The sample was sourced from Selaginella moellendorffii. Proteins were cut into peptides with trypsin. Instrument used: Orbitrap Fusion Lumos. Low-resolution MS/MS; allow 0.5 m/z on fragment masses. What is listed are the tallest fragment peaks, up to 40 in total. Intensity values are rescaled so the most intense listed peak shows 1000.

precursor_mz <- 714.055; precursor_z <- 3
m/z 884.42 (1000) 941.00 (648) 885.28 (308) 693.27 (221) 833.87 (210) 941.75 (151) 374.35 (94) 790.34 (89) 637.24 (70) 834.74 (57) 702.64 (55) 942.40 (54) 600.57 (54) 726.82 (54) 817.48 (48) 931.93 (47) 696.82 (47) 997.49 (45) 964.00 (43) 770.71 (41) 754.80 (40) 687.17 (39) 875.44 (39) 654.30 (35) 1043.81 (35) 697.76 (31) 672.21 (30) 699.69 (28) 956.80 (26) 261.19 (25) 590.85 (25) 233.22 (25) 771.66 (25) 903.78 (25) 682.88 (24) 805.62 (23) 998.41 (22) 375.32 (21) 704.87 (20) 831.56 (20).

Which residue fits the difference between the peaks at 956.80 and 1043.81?
The spacing of 87.01 matches serine (S), whose residue mass is 87.03.

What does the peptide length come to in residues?
It has 20 residues.

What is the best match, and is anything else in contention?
{"M(ox)LITSADVLHSWAVPSLGVK": "secure"}

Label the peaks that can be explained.
y6: 600.57
y7: 699.69
y8: 770.71
y9: 956.80
y10: 1043.81
y14²⁺: 754.80
y15²⁺: 790.34
y16²⁺: 833.87
y17²⁺: 884.42
y18²⁺: 941.00
b2: 261.19
b3: 374.35
a2: 233.22
b3 13C: 375.32
y8 13C: 771.66

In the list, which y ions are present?
y6, y7, y8, y9, y10, y14, y15, y16, y17 and y18.